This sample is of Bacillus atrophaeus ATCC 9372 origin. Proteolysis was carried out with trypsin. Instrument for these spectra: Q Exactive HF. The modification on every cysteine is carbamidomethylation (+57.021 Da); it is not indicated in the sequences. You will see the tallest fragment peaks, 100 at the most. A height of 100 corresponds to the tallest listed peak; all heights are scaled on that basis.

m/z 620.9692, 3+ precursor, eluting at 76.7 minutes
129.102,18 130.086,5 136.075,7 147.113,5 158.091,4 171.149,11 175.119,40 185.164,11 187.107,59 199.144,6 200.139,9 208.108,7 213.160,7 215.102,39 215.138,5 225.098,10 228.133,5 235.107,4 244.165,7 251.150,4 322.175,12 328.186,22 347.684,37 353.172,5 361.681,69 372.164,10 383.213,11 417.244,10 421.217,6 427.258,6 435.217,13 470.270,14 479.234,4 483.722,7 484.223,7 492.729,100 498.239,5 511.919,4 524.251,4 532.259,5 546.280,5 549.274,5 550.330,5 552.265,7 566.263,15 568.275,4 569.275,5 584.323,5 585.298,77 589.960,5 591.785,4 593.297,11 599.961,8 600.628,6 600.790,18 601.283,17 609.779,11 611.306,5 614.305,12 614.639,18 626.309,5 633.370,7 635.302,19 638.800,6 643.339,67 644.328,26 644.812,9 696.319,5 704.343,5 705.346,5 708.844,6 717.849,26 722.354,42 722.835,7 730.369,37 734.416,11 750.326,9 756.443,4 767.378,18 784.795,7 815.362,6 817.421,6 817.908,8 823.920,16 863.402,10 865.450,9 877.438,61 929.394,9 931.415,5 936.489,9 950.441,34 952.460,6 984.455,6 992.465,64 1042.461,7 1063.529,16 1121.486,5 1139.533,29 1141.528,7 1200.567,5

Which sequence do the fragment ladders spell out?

The precursor at m/z 620.9692 with charge 3+ has a neutral mass of 1859.886 Da.

Reading the y ions from the C-terminus, with water plus a proton (19.018) as the start:
y1 175.119: +156.101 = R
y3 417.244: +242.125 = a gap that could be E + L/I, or K + N
y4 546.280: +129.036 = E
y5 643.339: +97.059 = P
y6 730.369: +87.030 = S
y7 877.438: +147.069 = F
y8 992.465: +115.027 = D
y9 1139.533: +147.068 = F
Step from the last y ion to MH+: 721.36 = an unresolved gap

Starting from a proton (1.007), the b series reads from the N-terminus:
b 470.270: +469.263 = an unresolved gap
b 585.298: +115.028 = D
b 722.354: +137.056 = H
b 984.455: +262.101 = a gap that could be D + F

So far the sequence reads [469.263]DHFDFSPE[242.125]R, with masses in place of the unread parts.

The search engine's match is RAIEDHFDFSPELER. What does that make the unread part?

The gap of 469.263 is RAIE, calculated 469.265.
The gap of 242.125 is LE, calculated 242.127.
The peptide's calculated mass is 1859.880 Da.

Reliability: very strong
Peaks accounted for: b8 2+ at 492.729 | b5 at 585.298 | b6 2+ at 361.681 | y5 at 643.339 | y8 at 992.465 | y7 at 877.438 | b6 at 722.354 | y1 at 175.119 | y6 at 730.369 | y9 at 1139.533 | b9 2+ at 566.263 | b4 at 470.270 | b7 2+ at 435.217 | y5 2+ at 322.175 | b10 2+ at 609.779 | y3 at 417.244 | b8-H2O 2+ M+1 at 484.223 | b8-H2O 2+ at 483.722 | b12 2+ at 722.835 | y10 2+ at 638.800 | b8 at 984.455 | y4 at 546.280 | y5-NH3 at 626.309 | y11 2+ at 696.319 | b6-NH3 2+ at 353.172 | b6-H2O at 704.343 | FS internal at 235.107 | y1-NH3 at 158.091 | b5-NH3 at 568.275
Probable second peptide in the scan: DVLVFSHLSIDHDAHR [z=3] - b2 at 215.102 | b3 at 328.186 | y3 at 383.213 | y4 at 498.239 | y5 at 635.302 | y6 at 750.326 | y8 at 950.441 | y9 at 1063.529